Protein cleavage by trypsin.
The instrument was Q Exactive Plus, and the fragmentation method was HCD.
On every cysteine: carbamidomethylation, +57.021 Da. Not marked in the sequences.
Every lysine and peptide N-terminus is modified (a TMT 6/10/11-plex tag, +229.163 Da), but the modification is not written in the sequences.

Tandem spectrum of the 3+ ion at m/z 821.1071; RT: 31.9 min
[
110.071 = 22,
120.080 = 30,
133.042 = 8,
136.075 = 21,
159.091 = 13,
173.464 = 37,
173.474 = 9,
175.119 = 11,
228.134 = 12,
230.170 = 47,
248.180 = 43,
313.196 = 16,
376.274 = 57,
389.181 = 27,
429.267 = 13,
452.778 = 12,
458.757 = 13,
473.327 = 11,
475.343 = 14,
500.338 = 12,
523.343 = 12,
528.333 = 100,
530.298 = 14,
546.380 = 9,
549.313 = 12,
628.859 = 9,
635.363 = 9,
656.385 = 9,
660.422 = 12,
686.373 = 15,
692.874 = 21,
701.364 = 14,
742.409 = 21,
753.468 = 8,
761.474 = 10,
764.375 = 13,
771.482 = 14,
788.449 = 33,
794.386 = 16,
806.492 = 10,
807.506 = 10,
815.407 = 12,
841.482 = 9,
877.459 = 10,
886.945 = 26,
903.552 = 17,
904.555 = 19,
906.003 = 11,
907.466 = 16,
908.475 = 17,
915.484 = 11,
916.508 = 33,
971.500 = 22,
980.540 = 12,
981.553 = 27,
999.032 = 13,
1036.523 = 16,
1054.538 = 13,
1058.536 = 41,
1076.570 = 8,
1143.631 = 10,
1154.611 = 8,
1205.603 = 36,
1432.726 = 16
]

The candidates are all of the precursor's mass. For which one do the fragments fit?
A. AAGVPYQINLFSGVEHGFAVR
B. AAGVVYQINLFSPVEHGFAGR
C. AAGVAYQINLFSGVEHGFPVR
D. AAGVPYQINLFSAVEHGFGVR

Chosen: A (AAGVPYQINLFSGVEHGFAVR). Matches among the b and y ions: 13 for A, 3 for B, 3 for C and 10 for D.

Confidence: very high
Peak identities: 175.119 (y1), 549.313 (y5), 686.373 (y6), 815.407 (y7), 971.500 (y9), 1058.536 (y10), 1205.603 (y11), 1432.726 (y13), 429.267 (b3), 528.333 (b4), 788.449 (b6), 916.508 (b7), 1143.631 (b9), 500.338 (a4), 228.134 (int(AGV)), 389.181 (int(PYQ)), 110.071 (immonium H), 120.080 (immonium F), 136.075 (immonium Y), 230.170 (whole tag)